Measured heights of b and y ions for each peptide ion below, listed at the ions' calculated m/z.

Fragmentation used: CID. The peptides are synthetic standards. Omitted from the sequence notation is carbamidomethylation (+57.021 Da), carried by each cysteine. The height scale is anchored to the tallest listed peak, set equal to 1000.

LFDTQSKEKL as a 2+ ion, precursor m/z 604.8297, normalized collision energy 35
260.197[110] (y2); 261.160[220] (b2)
376.187[220] (b3); 389.239[120] (y3)
410.714[20] (b7(2+)); 417.240[40] (y7(2+))
474.753[520] (y8(2+)); 477.234[120] (b4)
517.334[150] (y4); 539.282[830] (b9(2+))
548.288[1000] (y9(2+)); 605.293[20] (b5)
692.325[50] (b6); 732.425[100] (y6)
820.420[120] (b7); 833.473[310] (y7)
948.500[630] (y8); 949.463[750] (b8)
1077.557[30] (b9); 1095.568[20] (y9)

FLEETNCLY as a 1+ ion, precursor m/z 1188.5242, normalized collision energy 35
390.202[20] (b3); 455.196[60] (y3)
519.245[60] (b4); 569.239[60] (y4)
620.293[80] (b5); 670.286[120] (y5)
734.336[190] (b6); 799.329[130] (y6)
894.366[450] (b7); 928.372[170] (y7)
1007.450[1000] (b8); 1041.456[10] (y8)

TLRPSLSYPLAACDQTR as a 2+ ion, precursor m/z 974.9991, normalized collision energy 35
371.240[259] (b3); 404.225[722] (y3)
519.252[56] (y4); 555.325[56] (b5)
597.782[37] (y10(2+)); 641.298[37] (y11(2+))
668.409[56] (b6); 679.283[74] (y5)
715.877[19] (b13(2+)); 750.320[185] (y6)
755.441[93] (b7); 789.883[74] (y14(2+))
821.357[111] (y7); 837.419[37] (b15(2+))
867.933[167] (y15(2+)); 918.504[352] (b8)
924.475[74] (y16(2+)); 934.441[56] (y8)
1015.557[74] (b9); 1031.494[629] (y9)
1128.641[111] (b10); 1194.557[204] (y10)
1199.678[204] (b11); 1270.715[167] (b12)
1281.589[241] (y11); 1394.673[56] (y12)
1430.746[56] (b13); 1481.705[19] (y13)
1545.773[1000] (b14); 1578.758[685] (y14)
1673.832[37] (b15); 1774.879[74] (b16)

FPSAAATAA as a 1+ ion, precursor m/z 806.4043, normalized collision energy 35
245.128[60] (b2); 332.160[24] (b3)
403.198[60] (b4); 404.214[12] (y5)
474.235[108] (b5); 545.272[458] (b6)
562.283[145] (y7); 646.320[301] (b7)
659.336[36] (y8); 717.357[1000] (b8)

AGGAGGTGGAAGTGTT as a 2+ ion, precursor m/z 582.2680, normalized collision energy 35
436.204[857] (y5); 472.215[286] (b7)
507.241[714] (y6); 529.237[286] (b8)
635.299[143] (y8); 657.295[571] (b10)
692.321[286] (y9); 728.332[1000] (b11)
785.354[286] (b12); 886.401[571] (b13)
907.412[286] (y12); 943.423[143] (b14)
1044.470[428] (b15)

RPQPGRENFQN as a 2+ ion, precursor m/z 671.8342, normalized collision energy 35
254.161[500] (b2); 346.701[250] (b6(2+))
382.220[500] (b3); 411.222[500] (b7(2+))
468.244[500] (b8(2+)); 541.778[500] (b9(2+))
605.807[1000] (b10(2+)); 961.449[1000] (y8)
1089.507[250] (y9); 1186.560[1000] (y10)

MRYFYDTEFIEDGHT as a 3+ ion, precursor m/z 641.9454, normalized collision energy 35
257.124[20] (y2); 279.611[20] (y5(2+))
288.149[10] (b2); 314.146[60] (y3)
336.153[120] (y6(2+)); 409.688[280] (y7(2+))
429.173[280] (y4); 438.689[10] (b6(2+))
474.209[50] (y8(2+)); 489.213[160] (b7(2+))
524.733[80] (y9(2+)); 553.734[510] (b8(2+))
558.215[990] (y5); 582.246[380] (y10(2+))
598.281[150] (b4); 627.268[890] (b9(2+))
663.778[30] (y11(2+)); 671.299[650] (y6)
683.810[1000] (b10(2+)); 748.332[470] (b11(2+))
761.344[40] (b5); 805.845[190] (b12(2+))
818.368[500] (y7); 834.356[90] (b13(2+))
876.371[80] (b6); 896.894[10] (y14(2+))
902.885[250] (b14(2+)); 947.411[60] (y8)
977.419[100] (b7); 1048.458[20] (y9)
1106.461[230] (b8); 1163.485[30] (y10)
1253.530[110] (b9)

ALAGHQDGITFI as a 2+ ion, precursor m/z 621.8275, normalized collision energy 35
279.170[310] (y2); 380.218[260] (y3)
450.246[20] (b5); 482.746[90] (b10(2+))
493.302[10] (y4); 529.767[60] (y10(2+))
550.324[10] (y5); 556.280[510] (b11(2+))
578.305[30] (b6); 693.331[40] (b7)
750.353[30] (b8); 863.437[1000] (b9)
964.485[510] (b10); 987.489[20] (y9)
1058.526[30] (y10); 1111.553[90] (b11)

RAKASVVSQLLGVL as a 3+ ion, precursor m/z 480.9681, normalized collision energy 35
356.727[10] (b7(2+)); 520.814[20] (b10(2+))
577.356[60] (b11(2+)); 605.867[150] (b12(2+))
655.401[1000] (b13(2+))

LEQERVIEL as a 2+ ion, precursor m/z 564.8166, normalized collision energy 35
243.134[580] (b2); 261.145[170] (y2)
371.193[30] (b3); 374.229[60] (y3)
378.206[50] (b6(2+)); 434.748[180] (b7(2+))
443.753[100] (y7(2+)); 473.297[30] (y4)
499.269[1000] (b8(2+)); 500.235[320] (b4)
508.275[50] (y8(2+)); 629.398[50] (y5)
656.336[70] (b5); 755.405[260] (b6)
758.441[60] (y6); 868.489[990] (b7)
886.499[190] (y7); 997.531[170] (b8)

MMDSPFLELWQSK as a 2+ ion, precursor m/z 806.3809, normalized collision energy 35
234.145[40] (y2); 263.088[100] (b2)
362.203[90] (y3); 378.115[90] (b3)
395.708[20] (y6(2+)); 465.147[230] (b4)
548.283[490] (y4); 562.200[30] (b5)
574.311[120] (y9(2+)); 617.827[150] (y10(2+))
661.367[480] (y5); 675.340[70] (y11(2+))
709.268[150] (b6); 740.861[150] (y12(2+))
790.409[640] (y6); 822.352[110] (b7)
903.493[200] (y7); 951.395[310] (b8)
1050.562[120] (y8); 1064.479[320] (b9)
1147.615[1000] (y9); 1234.647[340] (y10)
1250.558[180] (b10); 1349.674[610] (y11)
1378.617[180] (b11); 1465.649[80] (b12)
1480.714[40] (y12)

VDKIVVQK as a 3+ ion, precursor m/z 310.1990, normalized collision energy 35
147.113[20] (y1); 187.624[30] (y3(2+))
215.103[90] (b2); 228.644[10] (b4(2+))
237.158[30] (y4(2+)); 275.171[30] (y2)
278.179[50] (b5(2+)); 293.700[10] (y5(2+))
327.713[30] (b6(2+)); 343.198[20] (b3)
357.747[100] (y6(2+)); 374.240[190] (y3)
391.742[20] (b7(2+)); 415.261[1000] (y7(2+))
456.282[30] (b4); 473.308[40] (y4)
555.350[30] (b5); 586.392[20] (y5)

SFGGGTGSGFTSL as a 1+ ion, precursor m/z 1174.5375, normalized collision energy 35
467.250[20] (y4); 507.220[10] (b6)
524.271[20] (y5); 564.241[30] (b7)
611.304[80] (y6); 651.273[50] (b8)
668.325[170] (y7); 708.295[30] (b9)
769.373[160] (y8); 826.394[180] (y9)
855.363[150] (b10); 883.416[160] (y10)
940.437[750] (y11); 956.411[230] (b11)
1043.443[1000] (b12); 1087.505[50] (y12)

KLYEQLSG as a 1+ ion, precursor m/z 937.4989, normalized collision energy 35
404.214[20] (y4); 405.250[50] (b3)
533.257[20] (y5); 534.292[340] (b4)
662.351[150] (b5); 696.320[40] (y6)
775.435[1000] (b6); 809.404[50] (y7)
862.467[600] (b7)